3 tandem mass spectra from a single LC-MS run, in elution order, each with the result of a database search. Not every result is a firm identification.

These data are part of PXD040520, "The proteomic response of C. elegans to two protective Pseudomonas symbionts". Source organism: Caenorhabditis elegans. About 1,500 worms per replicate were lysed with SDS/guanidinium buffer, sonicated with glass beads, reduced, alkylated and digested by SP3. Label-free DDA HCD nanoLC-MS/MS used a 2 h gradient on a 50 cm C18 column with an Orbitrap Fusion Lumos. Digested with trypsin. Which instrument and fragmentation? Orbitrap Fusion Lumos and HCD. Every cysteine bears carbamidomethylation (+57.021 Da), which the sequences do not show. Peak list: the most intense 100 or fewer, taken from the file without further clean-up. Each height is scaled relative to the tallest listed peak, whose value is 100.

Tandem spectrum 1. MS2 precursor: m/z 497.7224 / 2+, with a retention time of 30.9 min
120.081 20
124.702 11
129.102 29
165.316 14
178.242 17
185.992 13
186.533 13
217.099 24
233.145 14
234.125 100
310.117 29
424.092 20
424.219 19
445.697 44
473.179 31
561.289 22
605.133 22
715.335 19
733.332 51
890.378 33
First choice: NFGDHYNK (50%); alternatively anything else (50%)
Ions assigned: 234.125 is a2 | 733.332 is y6 | 473.179 is GDHY internal | 310.117 is GDH internal | 129.102 is y1-H2O | 120.081 is F immonium | 424.219 is y3

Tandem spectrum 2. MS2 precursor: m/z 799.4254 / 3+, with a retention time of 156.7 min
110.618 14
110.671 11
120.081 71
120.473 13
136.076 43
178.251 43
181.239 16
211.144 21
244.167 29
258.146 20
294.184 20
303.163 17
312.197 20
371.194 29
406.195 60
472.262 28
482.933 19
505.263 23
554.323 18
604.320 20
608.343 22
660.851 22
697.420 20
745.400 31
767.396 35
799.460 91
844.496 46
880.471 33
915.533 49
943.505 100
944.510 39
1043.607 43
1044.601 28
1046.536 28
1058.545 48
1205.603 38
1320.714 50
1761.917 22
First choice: unassigned

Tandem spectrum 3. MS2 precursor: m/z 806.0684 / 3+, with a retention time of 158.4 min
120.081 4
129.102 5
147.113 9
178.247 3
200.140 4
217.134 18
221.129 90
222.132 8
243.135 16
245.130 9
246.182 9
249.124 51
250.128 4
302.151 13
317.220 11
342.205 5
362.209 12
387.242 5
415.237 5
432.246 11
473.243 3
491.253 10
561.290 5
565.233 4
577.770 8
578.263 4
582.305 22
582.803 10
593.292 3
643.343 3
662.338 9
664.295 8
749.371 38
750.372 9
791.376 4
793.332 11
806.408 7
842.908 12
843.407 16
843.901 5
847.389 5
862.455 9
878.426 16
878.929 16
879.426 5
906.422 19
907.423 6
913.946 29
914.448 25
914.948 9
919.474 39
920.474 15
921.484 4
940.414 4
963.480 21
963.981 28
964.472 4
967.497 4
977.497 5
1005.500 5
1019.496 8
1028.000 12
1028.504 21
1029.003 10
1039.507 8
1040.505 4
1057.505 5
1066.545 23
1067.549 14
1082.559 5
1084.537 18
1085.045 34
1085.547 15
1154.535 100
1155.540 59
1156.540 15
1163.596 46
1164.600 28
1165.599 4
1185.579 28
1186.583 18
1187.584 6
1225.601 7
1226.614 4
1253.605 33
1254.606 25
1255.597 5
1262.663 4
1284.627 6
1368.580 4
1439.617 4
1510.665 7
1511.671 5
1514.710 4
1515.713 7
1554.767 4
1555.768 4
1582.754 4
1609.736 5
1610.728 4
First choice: none found